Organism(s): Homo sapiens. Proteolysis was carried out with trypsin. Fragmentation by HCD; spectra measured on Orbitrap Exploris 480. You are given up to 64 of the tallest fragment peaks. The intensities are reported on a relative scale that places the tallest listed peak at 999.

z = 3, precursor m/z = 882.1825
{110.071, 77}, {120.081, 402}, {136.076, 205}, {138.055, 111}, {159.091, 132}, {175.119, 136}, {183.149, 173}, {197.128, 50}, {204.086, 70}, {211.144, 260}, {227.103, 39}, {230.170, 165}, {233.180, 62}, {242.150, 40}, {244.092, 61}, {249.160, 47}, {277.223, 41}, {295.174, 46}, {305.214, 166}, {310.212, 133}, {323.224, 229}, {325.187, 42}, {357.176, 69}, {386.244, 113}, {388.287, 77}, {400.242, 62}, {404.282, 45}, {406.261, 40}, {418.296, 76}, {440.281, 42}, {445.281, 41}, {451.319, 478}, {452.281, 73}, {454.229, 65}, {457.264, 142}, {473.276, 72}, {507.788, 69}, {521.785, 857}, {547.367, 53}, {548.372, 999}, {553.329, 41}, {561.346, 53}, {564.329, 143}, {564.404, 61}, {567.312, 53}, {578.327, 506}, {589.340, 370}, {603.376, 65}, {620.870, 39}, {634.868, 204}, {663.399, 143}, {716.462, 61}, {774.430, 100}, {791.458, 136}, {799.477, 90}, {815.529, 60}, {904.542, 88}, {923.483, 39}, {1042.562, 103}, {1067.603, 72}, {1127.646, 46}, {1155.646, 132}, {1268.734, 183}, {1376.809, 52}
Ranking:
#1 [+304.2071]-FHPLNELIPLVYIQDPK[+304.2071] (near certain)
Monoisotopic mass: 2643.5285 Da; Error: -1.1 ppm; Explained intensity: 76%; Cleavages seen: 13 of 16; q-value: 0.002; Protein: Alpha-2-macroglobulin (A2M, P01023); Location: 155-171; Protein's organism: Homo sapiens; Precursor neutral mass: 2643.526 Da; Specificity: one end was not made by the enzyme; Residues whose order the peaks leave open: P3-L4, P9-V11
Fragment assignments: 451.319: y1, 548.372: y2, 663.399: y3, 791.458: y4, 904.542: y5, 1067.603: y6, 1376.809: y9, 452.281: b1, 589.340: b2, 295.174: b2^2, 799.477: b4, 400.242: b4^2, 457.264: b5^2, 1042.562: b6, 521.785: b6^2, 1155.646: b7, 578.327: b7^2, 1268.734: b8, 634.868: b8^2, 774.430: y4-NH3, 561.346: a2, 1127.646: a7, 183.149: int. PL-CO, 211.144: int. PL, 242.150: int. IQ, 244.092: int. NE, 310.212: int. PLV, 325.187: int. PLN, 357.176: int. LNE, 454.229: int. PLNE, 473.276: int. PLVY, 567.312: int. PLNEL, 110.071: imm. H, 120.081: imm. F, 136.076: imm. Y, 305.214: whole tag